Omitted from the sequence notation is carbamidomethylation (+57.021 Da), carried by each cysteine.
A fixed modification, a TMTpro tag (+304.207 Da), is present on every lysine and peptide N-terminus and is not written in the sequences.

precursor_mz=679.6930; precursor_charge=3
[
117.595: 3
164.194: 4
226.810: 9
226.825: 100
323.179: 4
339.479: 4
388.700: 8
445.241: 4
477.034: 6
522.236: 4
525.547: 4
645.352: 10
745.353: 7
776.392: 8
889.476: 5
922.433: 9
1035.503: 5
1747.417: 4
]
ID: DPQMLLITAIDDTMR (confidence 90%)
Modifications: only the fixed ones; Formula: C81[13C]7H150N20[15N]2O28S2; Precursor mass error: -1.7 ppm; Bonds covered: 6 of 14; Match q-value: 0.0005; Measured neutral mass: 2036.057 Da
Matched peaks:
[
117.595: 3 [?]
164.194: 4 [?]
226.810: 9 [?]
226.825: 100 [?]
323.179: 4 [?]
339.479: 4 [?]
388.700: 8 [?]
445.241: 4 [?]
477.034: 6 [?]
522.236: 4 [y4+]
525.547: 4 [?]
645.352: 10 [b3+]
745.353: 7 [?]
776.392: 8 [b4+]
889.476: 5 [b5+]
922.433: 9 [y8+]
1035.503: 5 [y9+]
1747.417: 4 [?]
]

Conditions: Digest: trypsin. Instrument used: Orbitrap Fusion Lumos.